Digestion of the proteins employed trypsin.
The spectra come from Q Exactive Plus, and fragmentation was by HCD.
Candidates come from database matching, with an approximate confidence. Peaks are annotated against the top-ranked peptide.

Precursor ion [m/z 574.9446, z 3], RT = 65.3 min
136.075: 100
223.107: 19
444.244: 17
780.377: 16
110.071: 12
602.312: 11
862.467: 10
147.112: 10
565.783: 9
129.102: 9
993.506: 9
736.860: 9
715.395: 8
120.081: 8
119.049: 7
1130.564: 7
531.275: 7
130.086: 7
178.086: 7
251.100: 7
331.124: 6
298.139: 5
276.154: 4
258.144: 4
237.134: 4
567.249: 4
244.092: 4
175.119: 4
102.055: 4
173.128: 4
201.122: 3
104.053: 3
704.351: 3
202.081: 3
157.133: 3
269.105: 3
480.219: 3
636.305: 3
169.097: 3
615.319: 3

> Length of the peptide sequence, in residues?
Its length is 15 residues.

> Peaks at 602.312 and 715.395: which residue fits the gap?
The two peaks differ by 113.083; this matches leucine or isoleucine (L/I), residue mass 113.084.

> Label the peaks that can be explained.
147.112 is y1 | 276.154 is y2 | 444.244 is y4 | 531.275 is y5 | 602.312 is y6 | 715.395 is y7 | 862.467 is y8 | 993.506 is y9 | 1130.564 is y10 | 565.783 is y10^2 | 615.319 is y11^2 | 736.860 is y13^2 | 780.377 is y14^2 | 251.100 is b2 | 129.102 is y1-18 | 130.086 is y1-17 | 258.144 is y2-18 | 223.107 is a2 | 169.097 is int PA | 202.081 is int SN | 237.134 is int VH | 244.092 is int NE | 269.105 is int HM | 298.139 is int PAE | 331.124 is int SNE | 480.219 is int NEVH | 102.055 is imm E | 104.053 is imm M | 110.071 is imm H | 120.081 is imm F | 136.075 is imm Y

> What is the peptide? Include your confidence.
YSNEVHMFIASPAEK
Probability correct: 99%
Competing matches: nothing close

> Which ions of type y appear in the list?
y1, y2, y4, y5, y6, y7, y8, y9, y10, y11, y13 and y14.

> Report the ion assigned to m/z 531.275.
The ion y5 accounts for m/z 531.275: the last 5 residues (SPAEK), charge 1+.

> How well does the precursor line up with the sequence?
Theoretical m/z = 574.9434, thus error = +2.1 ppm.

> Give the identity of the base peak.
The annotation at m/z 136.075 is imm Y, which stands for the immonium ion of tyrosine.